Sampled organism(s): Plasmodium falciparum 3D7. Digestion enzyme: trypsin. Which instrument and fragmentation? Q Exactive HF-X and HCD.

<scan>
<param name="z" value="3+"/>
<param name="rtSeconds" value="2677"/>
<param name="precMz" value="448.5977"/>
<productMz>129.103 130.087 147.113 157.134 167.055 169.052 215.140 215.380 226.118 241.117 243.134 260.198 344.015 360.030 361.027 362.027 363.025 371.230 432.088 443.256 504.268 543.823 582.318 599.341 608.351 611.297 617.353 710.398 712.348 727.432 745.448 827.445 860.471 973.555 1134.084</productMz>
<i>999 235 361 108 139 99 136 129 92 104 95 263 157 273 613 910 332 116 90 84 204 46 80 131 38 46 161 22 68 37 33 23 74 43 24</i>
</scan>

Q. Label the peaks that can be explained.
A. 129.103 = y(1)-H2O, 130.087 = y(1)-NH3, 147.113 = y(1), 241.117 = b(2)-NH3, 260.198 = y(2), 371.230 = b(3), 504.268 = y(4), 543.823 = y(9)++, 582.318 = b(5)-NH3, 599.341 = b(5), 608.351 = y(10)++, 617.353 = y(5), 727.432 = b(6), 745.448 = y(6), 860.471 = y(7), 973.555 = y(8)

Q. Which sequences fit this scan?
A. KELLDKLDELK
Estimated confidence: near certain, 99%

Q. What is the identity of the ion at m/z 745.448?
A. m/z 745.448 is labelled y(6), which refers to the last 6 residues (KLDELK), charge 1+.